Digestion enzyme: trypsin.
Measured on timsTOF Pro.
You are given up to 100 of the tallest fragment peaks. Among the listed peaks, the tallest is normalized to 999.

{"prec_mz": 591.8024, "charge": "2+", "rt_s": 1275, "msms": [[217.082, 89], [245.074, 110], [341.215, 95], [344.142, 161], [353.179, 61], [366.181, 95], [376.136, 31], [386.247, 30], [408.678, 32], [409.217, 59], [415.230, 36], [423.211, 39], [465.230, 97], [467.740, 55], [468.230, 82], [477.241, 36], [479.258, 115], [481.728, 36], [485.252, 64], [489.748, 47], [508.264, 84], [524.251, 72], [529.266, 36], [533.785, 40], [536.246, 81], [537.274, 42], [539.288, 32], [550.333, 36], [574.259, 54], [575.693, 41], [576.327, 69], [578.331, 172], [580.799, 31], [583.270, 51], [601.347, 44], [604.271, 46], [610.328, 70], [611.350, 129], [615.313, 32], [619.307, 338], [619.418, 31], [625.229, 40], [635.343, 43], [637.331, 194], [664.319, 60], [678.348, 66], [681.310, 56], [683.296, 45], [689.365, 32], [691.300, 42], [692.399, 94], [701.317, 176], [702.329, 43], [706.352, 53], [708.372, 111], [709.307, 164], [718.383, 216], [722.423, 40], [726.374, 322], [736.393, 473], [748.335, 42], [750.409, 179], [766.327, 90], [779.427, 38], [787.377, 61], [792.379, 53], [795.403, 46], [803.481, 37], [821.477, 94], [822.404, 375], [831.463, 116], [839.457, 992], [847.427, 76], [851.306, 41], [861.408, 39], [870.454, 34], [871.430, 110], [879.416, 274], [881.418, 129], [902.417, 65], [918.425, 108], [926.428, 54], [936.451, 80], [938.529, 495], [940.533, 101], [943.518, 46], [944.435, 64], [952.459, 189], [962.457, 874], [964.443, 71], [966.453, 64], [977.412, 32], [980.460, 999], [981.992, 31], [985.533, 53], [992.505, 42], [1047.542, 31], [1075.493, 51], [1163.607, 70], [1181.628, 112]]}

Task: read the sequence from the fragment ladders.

A precursor at m/z 591.8024 with charge 2+ means a neutral mass of 1181.590 Da.

Series: y; read from: C-terminus; start: water plus a proton (19.018):
y? 611.350: +592.332 = an unresolved gap
y? 726.374: +115.024 = D
y? 839.457: +113.083 = L/I
y? 938.529: +99.072 = V
From the final y ion to the full peptide (MH+): 244.07 = maybe D + E, or M(+15.99) + P; order not shown

With a proton (1.007) as the starting point, the b ladder from the N-terminus reads:
b2 245.074: +244.067 = maybe D + E; order not shown
b3 344.142: +99.068 = V
b? 709.307: +365.165 = an unresolved gap
b? 822.404: +113.097 = L/I
b? 879.416: +57.012 = G
b? 980.460: +101.044 = T
Subtracting water and the last b ion from MH+: 184.13 = maybe A + L/I; order not shown

From b 709.307, y 611.350 and the neutral mass: 137.05 = H

That gives [244.067]VLDHLGT[184.13]; these steps do not settle the rest. I and L are not distinguished.

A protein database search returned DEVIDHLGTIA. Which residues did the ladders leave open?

The gap of 244.067 is DE, calculated 244.070.
The gap of 184.13 is IA, calculated 184.121.
The peptide's calculated mass is 1181.593 Da.

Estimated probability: 0.99
Explained peaks: 217.082 is a2 | 245.074 is b2 | 344.142 is b3 | 409.217 is internal HLGT | 479.258 is internal IDHL | 481.728 is b9-H2O++ | 611.350 is y6 | 691.300 is b6-H2O | 708.372 is y7-H2O | 709.307 is b6 | 726.374 is y7 | 822.404 is b7 | 839.457 is y8 | 861.408 is b8-H2O | 879.416 is b8 | 938.529 is y9 | 962.457 is b9-H2O | 980.460 is b9